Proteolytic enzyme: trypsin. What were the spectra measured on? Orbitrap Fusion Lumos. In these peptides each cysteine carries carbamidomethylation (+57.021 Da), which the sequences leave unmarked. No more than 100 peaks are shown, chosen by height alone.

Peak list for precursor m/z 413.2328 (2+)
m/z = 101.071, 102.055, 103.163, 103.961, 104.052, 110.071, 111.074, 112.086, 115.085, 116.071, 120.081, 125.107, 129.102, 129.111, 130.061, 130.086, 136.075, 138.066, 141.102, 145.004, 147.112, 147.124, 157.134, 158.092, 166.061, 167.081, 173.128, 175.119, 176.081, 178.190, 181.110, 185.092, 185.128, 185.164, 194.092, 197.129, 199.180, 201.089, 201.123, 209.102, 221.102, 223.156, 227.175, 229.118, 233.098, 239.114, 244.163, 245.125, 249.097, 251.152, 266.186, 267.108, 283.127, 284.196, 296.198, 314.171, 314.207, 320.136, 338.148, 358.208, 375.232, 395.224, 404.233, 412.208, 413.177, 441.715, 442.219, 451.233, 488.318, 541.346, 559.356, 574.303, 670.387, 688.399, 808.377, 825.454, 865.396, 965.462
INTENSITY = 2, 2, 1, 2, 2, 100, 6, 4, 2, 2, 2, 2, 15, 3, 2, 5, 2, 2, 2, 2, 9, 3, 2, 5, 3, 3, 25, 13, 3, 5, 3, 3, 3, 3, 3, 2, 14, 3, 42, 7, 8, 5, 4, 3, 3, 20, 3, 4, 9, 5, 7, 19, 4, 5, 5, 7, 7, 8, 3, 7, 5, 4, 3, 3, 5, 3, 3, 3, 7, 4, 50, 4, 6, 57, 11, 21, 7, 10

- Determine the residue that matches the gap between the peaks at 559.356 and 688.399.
  The residue mass of glutamate (E) is 129.043, which matches the gap of 129.043.

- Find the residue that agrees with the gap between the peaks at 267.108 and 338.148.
  Difference 71.040, in line with alanine (A) (residue mass 71.037).

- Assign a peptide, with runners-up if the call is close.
  #1 HEALLSR (secure, 99%)

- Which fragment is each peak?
  102.055 [Imm-E]; 110.071 [Imm-H]; 111.074 [Imm-H M+1]; 112.086 [Imm-R-NH3]; 157.134 [internal-AL-CO]; 158.092 [y1-NH3]; 173.128 [internal-LS-CO]; 175.119 [y1]; 185.128 [internal-AL]; 199.180 [internal-LL-CO]; 201.089 [internal-EA]; 201.123 [internal-LS]; 227.175 [internal-LL]; 239.114 [a2]; 245.125 [y2-NH3]; 249.097 [b2-H2O]; 267.108 [b2]; 296.198 [internal-LLS-H2O]; 314.171 [internal-EAL]; 314.207 [internal-LLS]; 320.136 [b3-H2O]; 338.148 [b3]; 358.208 [y3-NH3]; 375.232 [y3]; 404.233 [p-H2O(2+)]; 451.233 [b4]; 488.318 [y4]; 541.346 [y5-H2O]; 559.356 [y5]; 670.387 [y6-H2O]; 688.399 [y6]; 825.454 [p]

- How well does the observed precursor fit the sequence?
  Error +0.7 ppm vs. calculated m/z 413.2325.

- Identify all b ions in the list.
  b2, b3 and b4.

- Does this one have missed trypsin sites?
  No, none.